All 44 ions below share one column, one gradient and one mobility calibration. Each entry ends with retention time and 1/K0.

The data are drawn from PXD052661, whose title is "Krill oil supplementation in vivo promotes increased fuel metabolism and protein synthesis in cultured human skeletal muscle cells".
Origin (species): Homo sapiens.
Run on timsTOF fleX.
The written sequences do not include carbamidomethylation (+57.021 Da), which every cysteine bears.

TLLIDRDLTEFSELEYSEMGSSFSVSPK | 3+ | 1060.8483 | 53.9 min | 0.952
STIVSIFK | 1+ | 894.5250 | 29.6 min | 1.262
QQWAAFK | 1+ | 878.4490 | 18.0 min | 1.234
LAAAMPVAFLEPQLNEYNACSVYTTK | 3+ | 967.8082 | 51.7 min | 0.937
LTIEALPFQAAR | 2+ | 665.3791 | 38.0 min | 0.880
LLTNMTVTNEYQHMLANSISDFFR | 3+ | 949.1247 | 57.1 min | 0.925
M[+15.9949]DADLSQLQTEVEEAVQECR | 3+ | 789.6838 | 46.9 min | 0.871
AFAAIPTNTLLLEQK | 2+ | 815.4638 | 40.0 min | 1.007
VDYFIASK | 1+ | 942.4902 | 21.5 min | 1.272
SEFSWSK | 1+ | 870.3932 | 17.0 min | 1.206
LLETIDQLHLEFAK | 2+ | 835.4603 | 40.3 min | 1.016
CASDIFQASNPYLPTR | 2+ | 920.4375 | 34.4 min | 1.033
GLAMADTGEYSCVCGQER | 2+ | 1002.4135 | 23.0 min | 1.038
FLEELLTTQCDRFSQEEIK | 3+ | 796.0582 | 39.2 min | 0.875
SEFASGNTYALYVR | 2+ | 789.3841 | 28.2 min | 0.937
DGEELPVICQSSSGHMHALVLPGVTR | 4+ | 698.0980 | 36.9 min | 0.886
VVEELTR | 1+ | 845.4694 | 11.6 min | 1.218
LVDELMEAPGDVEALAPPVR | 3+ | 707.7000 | 46.8 min | 0.898
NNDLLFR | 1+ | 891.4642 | 22.5 min | 1.252
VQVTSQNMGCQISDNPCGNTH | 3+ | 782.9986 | 19.9 min | 0.856
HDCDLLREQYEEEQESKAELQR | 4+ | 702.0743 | 20.2 min | 0.877
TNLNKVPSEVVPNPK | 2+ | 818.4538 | 19.3 min | 0.971
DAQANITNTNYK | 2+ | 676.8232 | 12.8 min | 0.870
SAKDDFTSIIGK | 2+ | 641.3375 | 23.7 min | 0.857
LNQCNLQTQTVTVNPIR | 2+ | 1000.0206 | 26.1 min | 1.052
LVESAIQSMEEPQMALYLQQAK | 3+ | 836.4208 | 44.3 min | 0.965
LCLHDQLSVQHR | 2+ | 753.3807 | 14.4 min | 0.936
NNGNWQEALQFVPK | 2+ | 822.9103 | 38.9 min | 0.949
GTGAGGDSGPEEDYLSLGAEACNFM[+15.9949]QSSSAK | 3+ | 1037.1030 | 35.5 min | 1.074
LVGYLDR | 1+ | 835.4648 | 18.0 min | 1.218
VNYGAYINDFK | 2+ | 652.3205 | 29.5 min | 0.898
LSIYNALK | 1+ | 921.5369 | 26.4 min | 1.273
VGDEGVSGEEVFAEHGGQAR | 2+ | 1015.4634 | 18.9 min | 1.064
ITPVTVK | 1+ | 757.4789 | 12.3 min | 1.136
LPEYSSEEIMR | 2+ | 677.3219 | 23.7 min | 0.898
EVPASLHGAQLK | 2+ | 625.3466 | 14.5 min | 0.880
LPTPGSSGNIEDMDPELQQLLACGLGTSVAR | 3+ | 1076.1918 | 56.6 min | 1.004
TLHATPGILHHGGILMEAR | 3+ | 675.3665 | 21.9 min | 0.874
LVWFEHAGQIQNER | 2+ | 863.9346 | 25.9 min | 1.004
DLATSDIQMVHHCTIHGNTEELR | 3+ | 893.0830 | 22.1 min | 0.957
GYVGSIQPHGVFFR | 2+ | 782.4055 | 32.5 min | 0.947
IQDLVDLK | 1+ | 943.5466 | 27.6 min | 1.269
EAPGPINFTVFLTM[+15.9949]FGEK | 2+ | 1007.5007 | 58.4 min | 1.046
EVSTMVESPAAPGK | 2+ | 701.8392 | 17.8 min | 0.892